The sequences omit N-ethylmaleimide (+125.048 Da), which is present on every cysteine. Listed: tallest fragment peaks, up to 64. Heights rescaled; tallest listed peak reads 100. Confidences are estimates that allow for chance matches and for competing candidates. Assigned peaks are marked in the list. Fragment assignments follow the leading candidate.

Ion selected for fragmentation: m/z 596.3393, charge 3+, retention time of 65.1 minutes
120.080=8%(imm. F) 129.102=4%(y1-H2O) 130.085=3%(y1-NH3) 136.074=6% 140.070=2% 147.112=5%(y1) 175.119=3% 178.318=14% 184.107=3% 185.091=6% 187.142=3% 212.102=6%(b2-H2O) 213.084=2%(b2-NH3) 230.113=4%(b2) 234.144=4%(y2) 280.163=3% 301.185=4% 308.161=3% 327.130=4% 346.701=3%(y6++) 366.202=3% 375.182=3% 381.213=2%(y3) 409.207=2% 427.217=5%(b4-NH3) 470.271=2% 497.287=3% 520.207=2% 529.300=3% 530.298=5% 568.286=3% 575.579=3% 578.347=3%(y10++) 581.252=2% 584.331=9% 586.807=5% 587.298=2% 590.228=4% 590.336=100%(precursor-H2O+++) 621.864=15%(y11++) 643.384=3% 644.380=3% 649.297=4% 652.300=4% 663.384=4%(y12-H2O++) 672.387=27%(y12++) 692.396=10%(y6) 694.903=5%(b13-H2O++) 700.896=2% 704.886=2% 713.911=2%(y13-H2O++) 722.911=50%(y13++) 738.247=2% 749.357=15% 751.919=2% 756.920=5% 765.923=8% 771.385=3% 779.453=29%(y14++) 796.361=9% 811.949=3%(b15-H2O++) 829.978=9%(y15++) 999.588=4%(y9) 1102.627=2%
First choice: QTITTSRPPLPTLFSK (confidence 99%)
Modified residues: none
Molecular formula: C81H135N21O24
Calculated mass: 1785.9989 Da
Precursor mass error: -1.6 ppm
Share of listed intensity explained: 65%
Bonds covered: 11 of 15
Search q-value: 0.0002
Measured neutral mass: 1785.996 Da

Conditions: Species listed for the study: Yarrowia lipolytica and Rhodotorula toruloides. Sample conditions: strain: IFO0880; material: cells; method: label-free data-dependent acquisition, Orbitrap Fusion Lumos. Enzyme used for proteolysis: trypsin. Fragmentation technique: HCD.